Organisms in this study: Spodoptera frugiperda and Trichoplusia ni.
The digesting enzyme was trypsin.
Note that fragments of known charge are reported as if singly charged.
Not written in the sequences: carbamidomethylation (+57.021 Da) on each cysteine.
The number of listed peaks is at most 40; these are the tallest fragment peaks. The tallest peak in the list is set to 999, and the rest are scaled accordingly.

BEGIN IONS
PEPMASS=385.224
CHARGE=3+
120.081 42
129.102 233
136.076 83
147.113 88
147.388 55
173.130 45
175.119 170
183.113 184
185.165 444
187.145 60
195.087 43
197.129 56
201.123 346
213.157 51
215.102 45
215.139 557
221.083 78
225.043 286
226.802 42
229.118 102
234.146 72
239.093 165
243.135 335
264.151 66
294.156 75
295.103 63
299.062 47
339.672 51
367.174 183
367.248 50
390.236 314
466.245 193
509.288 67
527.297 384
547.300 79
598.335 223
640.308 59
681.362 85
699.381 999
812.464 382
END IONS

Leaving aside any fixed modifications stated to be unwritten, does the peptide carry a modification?
No.

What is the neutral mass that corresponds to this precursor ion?
That works out to 1152.650 Da: (m/z − 1.00728) × 3.

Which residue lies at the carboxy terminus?
K = lysine.

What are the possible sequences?
LEVITAHGVSK
Match probability: 99%

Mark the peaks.
129.10 is y1-H2O | 147.11 is y1 | 195.09 is int(HG) | 201.12 is int(EV-CO) | 215.14 is a2 | 229.12 is int(EV) | 234.15 is y2 | 243.14 is b2 | 264.15 is y5++ | 294.16 is int(HGV) | 367.17 is int(TAHG) | 390.24 is y4 | 509.29 is y5-H2O | 527.30 is y5 | 598.34 is y6 | 699.38 is y7 | 812.46 is y8

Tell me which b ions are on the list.
b2.

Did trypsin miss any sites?
Zero.

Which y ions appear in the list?
y1, y2, y4, y5, y6, y7 and y8.

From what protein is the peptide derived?
protein-tyrosine-phosphatase (LOC113497970, A0A7E5VZB1, Trichoplusia ni), residues 316 to 326.